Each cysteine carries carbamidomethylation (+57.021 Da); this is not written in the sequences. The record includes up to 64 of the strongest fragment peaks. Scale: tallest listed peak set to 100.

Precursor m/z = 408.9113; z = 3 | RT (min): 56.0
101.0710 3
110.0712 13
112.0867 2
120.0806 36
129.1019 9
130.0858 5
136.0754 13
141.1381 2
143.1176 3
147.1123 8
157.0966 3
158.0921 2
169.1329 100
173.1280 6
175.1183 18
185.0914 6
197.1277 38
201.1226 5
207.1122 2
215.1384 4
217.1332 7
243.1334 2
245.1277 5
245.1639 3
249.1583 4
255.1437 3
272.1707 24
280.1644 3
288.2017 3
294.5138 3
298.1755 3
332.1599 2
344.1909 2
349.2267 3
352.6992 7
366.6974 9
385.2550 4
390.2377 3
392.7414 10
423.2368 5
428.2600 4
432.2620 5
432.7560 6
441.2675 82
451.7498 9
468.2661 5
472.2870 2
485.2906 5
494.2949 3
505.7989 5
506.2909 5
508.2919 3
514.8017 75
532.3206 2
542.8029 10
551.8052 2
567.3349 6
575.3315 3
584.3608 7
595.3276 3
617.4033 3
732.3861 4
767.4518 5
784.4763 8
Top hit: GAIVRSGAQIPR
Confidence: probable
Modified residues: none | Intensity explained: 11% | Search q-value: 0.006 | Precursor neutral mass: 1223.712 Da | Stretches of unproven order: G1-S6, G7-Q9
Peak assignments: 101.07 (a(2)), 112.09 (immonium R-NH3), 158.09 (y(1)-NH3), 175.12 (y(1)), 255.14 (y(2)-NH3), 272.17 (y(2)), 385.26 (y(3)), 468.27 (b(10)-H2O 2+), 567.33 (b(6)-NH3), 584.36 (b(6))

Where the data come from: The proteins had been digested by trypsin. The fragmentation method was HCD, and the measurements were made on Q Exactive.